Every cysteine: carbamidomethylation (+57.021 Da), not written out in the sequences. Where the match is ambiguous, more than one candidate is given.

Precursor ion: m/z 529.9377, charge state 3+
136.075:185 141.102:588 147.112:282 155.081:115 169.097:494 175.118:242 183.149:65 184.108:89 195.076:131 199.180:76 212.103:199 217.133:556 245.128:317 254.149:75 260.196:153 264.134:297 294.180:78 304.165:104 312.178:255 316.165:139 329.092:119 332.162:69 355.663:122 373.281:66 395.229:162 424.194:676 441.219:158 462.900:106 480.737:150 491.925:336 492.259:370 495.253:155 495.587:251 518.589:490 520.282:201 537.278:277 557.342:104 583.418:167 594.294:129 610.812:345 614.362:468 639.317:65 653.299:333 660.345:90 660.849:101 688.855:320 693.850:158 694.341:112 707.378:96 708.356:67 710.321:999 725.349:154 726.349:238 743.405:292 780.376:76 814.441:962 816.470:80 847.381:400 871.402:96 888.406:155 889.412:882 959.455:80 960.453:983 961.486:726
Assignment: NPGVFLIHGPDEHR, 99%
Precursor error: -2.6 ppm
Backbone bonds with an ion: 12 of 13
Protein's organism: Homo sapiens
Observed mass: 1586.791 Da
Peak labels: 175.118 y1, 184.108 a2, 195.076 b2-NH3, 212.103 b2, 254.149 internal PGV, 304.165 internal GVF, 312.178 y2, 355.663 y6^2+, 424.194 y7^2+, 441.219 y3, 480.737 y8^2+, 491.925 y13^3+, 492.259 y13^3+ 13C, 537.278 y9^2+, 610.812 y10^2+, 653.299 y5, 660.345 y11^2+, 660.849 y11^2+ 13C, 688.855 y12^2+, 710.321 y6, 847.381 y7

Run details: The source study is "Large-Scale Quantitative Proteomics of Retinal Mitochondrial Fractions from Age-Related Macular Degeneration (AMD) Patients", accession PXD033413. The sample derives from Homo sapiens. The sample: material: retinal pigment epithelium, organelle-enriched fraction; clinical group: early AMD (Minnesota Grading System stage 2). Cleaved with trypsin. Recorded on Orbitrap Fusion Lumos.